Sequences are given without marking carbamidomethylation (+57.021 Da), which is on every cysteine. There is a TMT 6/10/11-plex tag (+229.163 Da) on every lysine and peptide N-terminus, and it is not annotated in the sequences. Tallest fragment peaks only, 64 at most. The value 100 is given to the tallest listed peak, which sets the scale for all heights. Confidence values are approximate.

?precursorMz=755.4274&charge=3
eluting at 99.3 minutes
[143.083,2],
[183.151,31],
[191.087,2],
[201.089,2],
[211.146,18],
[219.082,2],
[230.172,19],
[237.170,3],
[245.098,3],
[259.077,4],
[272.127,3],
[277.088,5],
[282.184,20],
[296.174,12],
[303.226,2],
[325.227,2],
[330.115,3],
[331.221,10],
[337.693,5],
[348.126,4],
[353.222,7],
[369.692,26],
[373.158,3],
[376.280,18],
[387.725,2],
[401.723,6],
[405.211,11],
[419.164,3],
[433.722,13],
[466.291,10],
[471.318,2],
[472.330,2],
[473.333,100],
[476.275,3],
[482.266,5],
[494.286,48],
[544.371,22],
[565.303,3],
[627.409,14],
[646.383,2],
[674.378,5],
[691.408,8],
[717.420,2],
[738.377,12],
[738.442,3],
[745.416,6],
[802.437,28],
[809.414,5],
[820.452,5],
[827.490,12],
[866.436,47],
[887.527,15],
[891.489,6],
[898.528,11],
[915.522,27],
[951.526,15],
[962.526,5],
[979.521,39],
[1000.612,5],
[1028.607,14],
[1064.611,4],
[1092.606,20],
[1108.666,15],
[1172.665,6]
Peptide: TYPM(ox)AGLIPIAAEM(ox)APK (99%)
Precursor mass error: +10.7 ppm
Intensity explained: 87%
Bonds covered: 14 of 16
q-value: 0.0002
Species: Desulfitobacterium hafniense
Neutral mass: 2263.260 Da
Residues whose order the peaks leave open: P3-M4, P9-I10
Fragment assignments: int(AA) (143.083), int(IP-CO) (183.151), int(M(ox)A-CO) (191.087), int(AE) (201.089), int(IP) (211.146), int(M(ox)A) (219.082), cleaved tag (230.172), y2++ (237.170), int(PM(ox)) (245.098), int(EM(ox)-H2O) (259.077), int(AAE) (272.127), int(EM(ox)) (277.088), int(PIA) (282.184), a1 (303.226), int(AEM(ox)-H2O) (330.115), b1 (331.221), y4-NH3++ (337.693), int(AEM(ox)) (348.126), int(PIAA) (353.222), int(PM(ox)AG) (373.158), y1 (376.280), y5-H2O++ (401.723), int(AAEM(ox)) (419.164), a2 (466.291), y2 (473.333), b2-H2O (476.275), int(PIAAE) (482.266), b2 (494.286), y3 (544.371), y4-CH4SO (627.409), y4-NH3 (674.378), y4 (691.408), b4 (738.377), b5-CH4SO (745.416), y5-H2O (802.437), b5 (809.414), y5 (820.452), y6-CH4SO (827.490), b6 (866.436), y6 (891.489), y7-CH4SO (898.528), b7-CH4SO (915.522), a7 (951.526), y7 (962.526), b7 (979.521), b8-CH4SO (1028.607), a8 (1064.611), b8 (1092.606), y9-CH4SO (1108.666), y9 (1172.665)

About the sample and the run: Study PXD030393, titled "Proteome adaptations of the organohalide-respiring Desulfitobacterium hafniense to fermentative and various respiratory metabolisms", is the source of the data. Derived from Desulfitobacterium hafniense DCB-2. The sample: strain: DCB-2; material: cells; extract: OFF-Gel peptide fraction; fraction: 07. Enzymatic digestion was performed using trypsin. The fragmentation method was HCD, and the measurements were made on Orbitrap Fusion Lumos.